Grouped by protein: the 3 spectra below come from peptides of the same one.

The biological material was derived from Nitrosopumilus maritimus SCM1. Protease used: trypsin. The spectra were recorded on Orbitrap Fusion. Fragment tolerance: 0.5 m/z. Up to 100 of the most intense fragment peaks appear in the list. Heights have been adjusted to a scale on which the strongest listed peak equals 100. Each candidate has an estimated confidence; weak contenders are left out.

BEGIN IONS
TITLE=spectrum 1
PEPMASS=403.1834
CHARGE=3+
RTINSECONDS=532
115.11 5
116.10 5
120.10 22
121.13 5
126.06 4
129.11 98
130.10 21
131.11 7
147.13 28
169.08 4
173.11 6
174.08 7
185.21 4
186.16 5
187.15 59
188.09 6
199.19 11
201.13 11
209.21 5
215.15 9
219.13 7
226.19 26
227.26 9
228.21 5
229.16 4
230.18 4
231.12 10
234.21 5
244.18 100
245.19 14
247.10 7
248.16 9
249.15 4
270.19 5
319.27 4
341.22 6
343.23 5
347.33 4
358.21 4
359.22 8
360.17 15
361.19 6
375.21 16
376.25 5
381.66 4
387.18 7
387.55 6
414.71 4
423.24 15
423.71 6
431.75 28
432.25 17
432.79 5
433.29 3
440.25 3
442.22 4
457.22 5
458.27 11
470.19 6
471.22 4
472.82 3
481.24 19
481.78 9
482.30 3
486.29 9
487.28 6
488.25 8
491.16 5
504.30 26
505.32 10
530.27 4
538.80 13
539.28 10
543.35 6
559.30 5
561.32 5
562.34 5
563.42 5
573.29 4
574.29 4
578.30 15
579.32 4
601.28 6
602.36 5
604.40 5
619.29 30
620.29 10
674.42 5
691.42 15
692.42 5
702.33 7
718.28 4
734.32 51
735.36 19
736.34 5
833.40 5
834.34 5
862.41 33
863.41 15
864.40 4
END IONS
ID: MDVKDDEMPK
How sure: very high, 99%
Annotation: {"129.11": "y1-H2O", "147.13": "y1", "219.13": "a2", "226.19": "y2-H2O", "244.18": "y2", "247.10": "b2", "375.21": "y3", "376.25": "y3 M+1", "431.75": "y7²⁺", "457.22": "b4-NH3", "481.24": "y8²⁺", "486.29": "y4-H2O", "504.30": "y4", "505.32": "y4 M+1", "538.80": "y9²⁺", "619.29": "y5", "620.29": "y5 M+1", "734.32": "y6", "735.36": "y6 M+1", "833.40": "b7", "862.41": "y7", "863.41": "y7 M+1"}

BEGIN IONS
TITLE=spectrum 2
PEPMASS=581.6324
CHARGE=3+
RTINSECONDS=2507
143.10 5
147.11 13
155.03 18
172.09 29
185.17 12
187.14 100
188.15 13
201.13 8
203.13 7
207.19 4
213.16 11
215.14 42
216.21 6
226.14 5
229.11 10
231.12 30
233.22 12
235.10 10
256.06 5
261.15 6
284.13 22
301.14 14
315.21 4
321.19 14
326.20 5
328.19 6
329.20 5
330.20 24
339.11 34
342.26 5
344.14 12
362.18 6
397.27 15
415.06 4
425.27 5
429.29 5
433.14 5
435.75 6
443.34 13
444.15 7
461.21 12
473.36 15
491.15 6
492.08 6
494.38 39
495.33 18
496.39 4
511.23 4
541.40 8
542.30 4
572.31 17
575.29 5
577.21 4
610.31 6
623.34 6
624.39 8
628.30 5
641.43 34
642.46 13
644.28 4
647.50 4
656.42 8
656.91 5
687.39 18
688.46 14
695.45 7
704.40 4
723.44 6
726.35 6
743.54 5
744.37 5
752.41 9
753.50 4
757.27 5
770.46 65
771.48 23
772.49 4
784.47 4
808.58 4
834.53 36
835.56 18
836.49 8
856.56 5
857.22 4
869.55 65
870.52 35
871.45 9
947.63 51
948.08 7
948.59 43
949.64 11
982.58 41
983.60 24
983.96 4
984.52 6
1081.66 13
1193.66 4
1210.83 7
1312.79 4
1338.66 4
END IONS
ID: GNEMTEVLVEFPHLK
How sure: very high, 99%
Annotation: {"147.11": "y1", "155.03": "b2-NH3", "172.09": "b2", "284.13": "b3-NH3", "301.14": "b3", "321.19": "y5²⁺", "397.27": "y3", "494.38": "y4", "541.40": "y9²⁺", "624.39": "y5-NH3", "641.43": "y5", "642.46": "y5 M+1", "644.28": "b6-H2O", "656.42": "y11²⁺", "752.41": "y6-H2O", "770.46": "y6", "771.48": "y6 M+1", "834.53": "y14-H2O²⁺", "869.55": "y7", "870.52": "y7 M+1", "982.58": "y8", "983.60": "y8 M+1", "1081.66": "y9", "1193.66": "y10-NH3", "1210.83": "y10"}

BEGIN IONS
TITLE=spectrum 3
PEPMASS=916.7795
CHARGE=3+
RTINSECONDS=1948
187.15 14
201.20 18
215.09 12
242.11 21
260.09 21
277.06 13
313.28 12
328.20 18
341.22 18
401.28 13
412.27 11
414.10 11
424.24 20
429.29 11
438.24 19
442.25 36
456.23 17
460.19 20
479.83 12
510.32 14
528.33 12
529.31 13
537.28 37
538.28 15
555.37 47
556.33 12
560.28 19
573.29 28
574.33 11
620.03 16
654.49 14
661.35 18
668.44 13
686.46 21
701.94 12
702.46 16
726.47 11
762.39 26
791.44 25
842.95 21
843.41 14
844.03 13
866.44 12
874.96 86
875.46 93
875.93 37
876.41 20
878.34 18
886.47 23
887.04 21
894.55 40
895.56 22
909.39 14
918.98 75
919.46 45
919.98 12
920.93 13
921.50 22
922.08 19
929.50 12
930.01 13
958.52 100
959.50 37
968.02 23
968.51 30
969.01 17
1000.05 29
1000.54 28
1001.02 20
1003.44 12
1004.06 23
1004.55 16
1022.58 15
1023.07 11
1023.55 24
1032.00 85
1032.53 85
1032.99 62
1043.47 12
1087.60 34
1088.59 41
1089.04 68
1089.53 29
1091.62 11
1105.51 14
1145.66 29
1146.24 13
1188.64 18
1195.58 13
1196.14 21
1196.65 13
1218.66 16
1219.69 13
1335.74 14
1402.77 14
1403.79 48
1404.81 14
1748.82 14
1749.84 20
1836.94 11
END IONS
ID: DGSVTLIGAVSPSGGDFTEPVTTHTM(+15.99)R
How sure: very high, 99%
Annotation: {"242.11": "b3-H2O", "260.09": "b3", "341.22": "b4-H2O", "442.25": "b5-H2O", "460.19": "b5", "479.83": "y8²⁺", "555.37": "b6-H2O", "556.33": "b6-H2O M+1", "560.28": "y4", "573.29": "b6", "574.33": "b6 M+1", "661.35": "y5", "668.44": "y11²⁺ or b7-H2O", "686.46": "b7", "762.39": "y6", "843.41": "y7-H2O", "874.96": "y16²⁺", "887.04": "b19-H2O²⁺", "958.52": "y8", "959.50": "y8 M+1", "968.02": "y18²⁺", "1000.54": "b11", "1003.44": "y19²⁺", "1032.00": "y20²⁺", "1087.60": "y9", "1088.59": "y21²⁺", "1188.64": "y10", "1195.58": "y23²⁺", "1335.74": "y11", "1748.82": "y16"}

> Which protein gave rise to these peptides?
A-type ATP synthase subunit A (atpA, A9A2R0).

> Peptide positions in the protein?
GNEMTEVLVEFPHLK (265-279), DGSVTLIGAVSPSGGDFTEPVTTHTMR (383-409), MDVKDDEMPK (561-570).

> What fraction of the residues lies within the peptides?
Coverage = 52/592 residues = 9%.